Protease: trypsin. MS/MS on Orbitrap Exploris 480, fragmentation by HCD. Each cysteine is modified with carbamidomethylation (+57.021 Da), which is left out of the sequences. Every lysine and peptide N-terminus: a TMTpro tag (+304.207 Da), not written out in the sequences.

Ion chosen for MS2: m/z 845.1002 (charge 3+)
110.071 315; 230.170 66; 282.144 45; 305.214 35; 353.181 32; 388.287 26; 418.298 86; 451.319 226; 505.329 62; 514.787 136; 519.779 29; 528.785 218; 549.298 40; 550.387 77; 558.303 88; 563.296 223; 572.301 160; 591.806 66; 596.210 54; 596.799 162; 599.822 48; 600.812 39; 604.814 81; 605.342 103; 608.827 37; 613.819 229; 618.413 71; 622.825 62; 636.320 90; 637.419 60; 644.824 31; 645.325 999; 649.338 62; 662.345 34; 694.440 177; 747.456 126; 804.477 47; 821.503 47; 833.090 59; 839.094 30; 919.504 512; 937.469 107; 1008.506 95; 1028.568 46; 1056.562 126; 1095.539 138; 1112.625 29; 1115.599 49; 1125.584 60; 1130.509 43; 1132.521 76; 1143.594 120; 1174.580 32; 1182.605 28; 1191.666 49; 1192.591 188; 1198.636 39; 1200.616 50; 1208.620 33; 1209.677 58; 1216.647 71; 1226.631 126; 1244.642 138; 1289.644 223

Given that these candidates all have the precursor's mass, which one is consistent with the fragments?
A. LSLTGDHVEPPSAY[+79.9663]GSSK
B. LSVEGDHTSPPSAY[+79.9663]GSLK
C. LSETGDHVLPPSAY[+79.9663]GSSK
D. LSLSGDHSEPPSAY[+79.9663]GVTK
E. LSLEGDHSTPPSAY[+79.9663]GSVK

(E)
Number of matched b and y ions: 6 for A, 5 for B, 5 for C, 4 for D and 23 for E.

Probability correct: 99%
Fragment assignments: 110.071 (immonium H) | 282.144 (PPS internal) | 305.214 (cleaved tag) | 353.181 (PPSA internal) | 418.298 (b1) | 451.319 (y1) | 505.329 (b2) | 519.779 (b7-H2O^2) | 528.785 (b7^2) | 550.387 (y2) | 563.296 (b8-H2O^2) | 572.301 (b8^2) | 596.210 (PPSAY[+79.9663] internal) | 596.799 (y8^2) | 613.819 (b9-H2O^2) | 618.413 (b3) | 622.825 (b9^2) | 636.320 (y9-H2O^2) | 637.419 (y3) | 645.325 (y9^2) | 662.345 (b10-H2O^2) | 694.440 (y4) | 747.456 (b4) | 804.477 (b5) | 839.094 (prec-H2O^3) | 919.504 (b6) | 937.469 (y5) | 1008.506 (y6) | 1028.568 (a7) | 1056.562 (b7) | 1095.539 (y7) | 1115.599 (a8) | 1125.584 (b8-H2O) | 1143.594 (b8) | 1174.580 (y8-H2O) | 1192.591 (y8) | 1216.647 (a9) | 1226.631 (b9-H2O) | 1244.642 (b9) | 1289.644 (y9)